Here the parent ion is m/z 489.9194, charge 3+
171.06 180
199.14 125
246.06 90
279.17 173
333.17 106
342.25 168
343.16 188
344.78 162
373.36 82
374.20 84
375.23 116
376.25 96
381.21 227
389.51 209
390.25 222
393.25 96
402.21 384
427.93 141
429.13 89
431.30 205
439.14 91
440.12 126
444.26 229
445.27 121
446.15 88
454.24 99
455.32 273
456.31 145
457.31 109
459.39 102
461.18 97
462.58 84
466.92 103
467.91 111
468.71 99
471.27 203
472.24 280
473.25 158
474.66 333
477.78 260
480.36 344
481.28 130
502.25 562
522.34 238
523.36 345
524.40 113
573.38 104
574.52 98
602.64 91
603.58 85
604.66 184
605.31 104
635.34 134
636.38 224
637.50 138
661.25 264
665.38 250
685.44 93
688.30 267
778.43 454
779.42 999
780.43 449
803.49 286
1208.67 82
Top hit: unassigned

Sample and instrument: The sample was taken from Granulicella sp. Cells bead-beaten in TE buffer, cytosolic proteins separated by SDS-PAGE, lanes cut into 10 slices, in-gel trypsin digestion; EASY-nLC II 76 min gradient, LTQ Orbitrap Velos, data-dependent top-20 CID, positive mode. Experimental condition: strain: WH15; genome: CP042596; material: cells (cytosolic protein extract); time: day 4 of growth; medium: PSYL5 medium. Proteins were digested with trypsin. Fragmentation was carried out by CID, with LTQ Orbitrap Velos as the instrument. Fragments were measured at unit resolution, so match them within 0.5 m/z.